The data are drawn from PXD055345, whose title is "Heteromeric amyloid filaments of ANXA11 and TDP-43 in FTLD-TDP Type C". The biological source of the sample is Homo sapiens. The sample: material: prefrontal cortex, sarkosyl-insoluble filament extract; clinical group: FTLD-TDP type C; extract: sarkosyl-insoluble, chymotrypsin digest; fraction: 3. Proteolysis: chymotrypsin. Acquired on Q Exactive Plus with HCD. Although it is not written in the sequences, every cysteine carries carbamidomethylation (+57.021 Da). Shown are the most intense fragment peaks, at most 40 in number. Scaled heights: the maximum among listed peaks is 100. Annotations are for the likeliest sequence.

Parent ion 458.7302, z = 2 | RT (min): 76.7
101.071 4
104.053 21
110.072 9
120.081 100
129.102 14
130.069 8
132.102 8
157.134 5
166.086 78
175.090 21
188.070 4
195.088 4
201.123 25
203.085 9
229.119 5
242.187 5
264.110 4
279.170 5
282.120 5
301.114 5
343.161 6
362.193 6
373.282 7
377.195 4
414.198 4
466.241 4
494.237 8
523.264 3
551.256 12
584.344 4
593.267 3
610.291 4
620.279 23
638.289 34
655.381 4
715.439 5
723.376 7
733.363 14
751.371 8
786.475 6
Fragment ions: 166.086 y1 +F, 279.170 y2 +L, 229.119 b2 +DL, 494.237 b4 +QH, 551.256 b5 +G, 638.289 b6 +S, 751.371 b7 +L, 620.279 b6-H2O, 733.363 b7-H2O, 201.123 a2, 466.241 a4, 523.264 a5, 610.291 a6, 723.376 a7, 195.088 int(HG), 264.110 int(HGS-H2O), 282.120 int(HGS), 101.071 imm(Q), 110.072 imm(H), 120.081 imm(F)
Call: DLQHGSLF
Match probability: 0.99
PTMs: none | Chemical formula: C41H61N11O13 | Monoisotopic mass: 915.4450 Da | Error: +0.9 ppm | Share of listed intensity explained: 71% | Bond coverage: 5 of 7 | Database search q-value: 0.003 | Specificity: one end was not made by the enzyme